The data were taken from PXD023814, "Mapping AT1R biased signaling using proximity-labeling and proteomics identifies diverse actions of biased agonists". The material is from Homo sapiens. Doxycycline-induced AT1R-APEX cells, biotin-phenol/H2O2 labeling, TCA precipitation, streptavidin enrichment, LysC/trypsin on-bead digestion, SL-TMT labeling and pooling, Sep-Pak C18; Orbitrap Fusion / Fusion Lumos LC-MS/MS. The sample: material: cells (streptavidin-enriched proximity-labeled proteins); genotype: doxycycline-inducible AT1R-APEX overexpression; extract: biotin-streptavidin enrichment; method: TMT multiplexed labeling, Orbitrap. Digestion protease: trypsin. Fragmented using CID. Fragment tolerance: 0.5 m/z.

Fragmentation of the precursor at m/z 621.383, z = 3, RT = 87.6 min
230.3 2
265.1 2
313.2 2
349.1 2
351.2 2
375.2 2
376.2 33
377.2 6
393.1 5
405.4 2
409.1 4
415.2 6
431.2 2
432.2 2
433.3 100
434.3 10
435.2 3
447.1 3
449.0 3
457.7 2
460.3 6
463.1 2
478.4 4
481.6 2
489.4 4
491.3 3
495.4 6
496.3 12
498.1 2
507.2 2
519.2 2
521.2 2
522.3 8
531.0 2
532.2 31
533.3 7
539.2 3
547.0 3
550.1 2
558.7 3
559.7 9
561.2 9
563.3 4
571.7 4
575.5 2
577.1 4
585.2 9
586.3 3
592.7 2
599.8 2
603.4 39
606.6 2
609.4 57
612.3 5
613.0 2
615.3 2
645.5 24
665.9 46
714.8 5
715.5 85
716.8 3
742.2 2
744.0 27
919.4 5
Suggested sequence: (tmt)-NVVMFVAQVLVGK(tmt) (confident)
Matched intensity: 70%
Bond coverage: 8 of 12
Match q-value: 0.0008
From protein: Zinc finger CCCH-type antiviral protein 1 (ZC3HAV1, Q7Z2W4)
Assignments:
y(1) 376.2
y(2) 433.3
y(3) 532.2
y(4) 645.5
y(8)++ 522.3
b(6) 919.4
b(7)++ 496.3
b(8)++ 559.7
b(9)++ 609.4
b(10)++ 665.9
b(11)++ 715.5
b(12)++ 744.0
y(1) 13C 377.2
y(2) 13C 434.3
y(3) 13C 533.3